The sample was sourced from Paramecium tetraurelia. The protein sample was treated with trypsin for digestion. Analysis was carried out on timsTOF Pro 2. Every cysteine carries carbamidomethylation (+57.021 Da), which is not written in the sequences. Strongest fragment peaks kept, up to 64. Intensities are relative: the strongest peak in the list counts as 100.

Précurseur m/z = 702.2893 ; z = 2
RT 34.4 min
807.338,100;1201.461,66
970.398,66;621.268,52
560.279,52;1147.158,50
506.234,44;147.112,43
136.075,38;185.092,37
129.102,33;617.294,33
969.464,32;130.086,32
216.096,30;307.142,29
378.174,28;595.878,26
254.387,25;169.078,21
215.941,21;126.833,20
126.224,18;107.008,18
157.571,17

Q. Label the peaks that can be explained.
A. 147.112 [y1 +K], 307.142 [y2 +C], 378.174 [y3 +A], 506.234 [y5 +GA], 621.268 [y6 +D], 807.338 [y7 +W], 970.398 [y8 +Y], 1201.461 [y10 +AC], 129.102 [y1-H2O], 130.086 [y1-NH3], 185.092 [b2-H2O], 136.075 [imm Y]

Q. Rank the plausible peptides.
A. TTACYWDGAACK, 0.99

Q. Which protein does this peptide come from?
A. Surface antigen A (A, Q6PQK6), residues 221 to 232; it is shared, with other genes numbering 4.